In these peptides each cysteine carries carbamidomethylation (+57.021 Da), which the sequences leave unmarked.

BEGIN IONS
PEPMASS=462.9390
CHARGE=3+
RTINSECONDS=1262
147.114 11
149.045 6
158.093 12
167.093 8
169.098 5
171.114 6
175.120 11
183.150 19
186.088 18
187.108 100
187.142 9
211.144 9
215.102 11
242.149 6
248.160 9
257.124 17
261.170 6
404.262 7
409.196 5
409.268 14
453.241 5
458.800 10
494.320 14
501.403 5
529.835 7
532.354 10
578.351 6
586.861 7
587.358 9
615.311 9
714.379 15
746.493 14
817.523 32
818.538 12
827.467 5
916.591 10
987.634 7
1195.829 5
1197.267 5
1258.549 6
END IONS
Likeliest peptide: DVNAAVATIKTKR - 0.99
PTMs: none
Molecular formula: C59H107N19O19
Monoisotopic mass: 1385.7991 Da
Backbone bonds with an ion: 9 of 12
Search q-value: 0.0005
Order not shown by the fragments: D1-V2, T8-I9, T11-K12
Peaks accounted for: [(158.093, "y1-17"), (171.114, "int. AV"), (175.120, "y1"), (186.088, "int. NA"), (187.108, "a2"), (215.102, "b2"), (242.149, "int. AAV"), (257.124, "int. NAA"), (404.262, "y3"), (409.268, "y7^2"), (458.800, "y8^2"), (494.320, "y9^2"), (529.835, "y10^2"), (532.354, "y4"), (578.351, "y11-17^2"), (586.861, "y11^2"), (587.358, "y11^2 isotope"), (746.493, "y6"), (817.523, "y7"), (916.591, "y8"), (987.634, "y9")]

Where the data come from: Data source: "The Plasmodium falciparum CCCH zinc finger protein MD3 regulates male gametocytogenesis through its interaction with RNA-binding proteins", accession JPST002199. Sample details: organism: Plasmodium falciparum. Digestion enzyme: trypsin. Peptides were fragmented with HCD.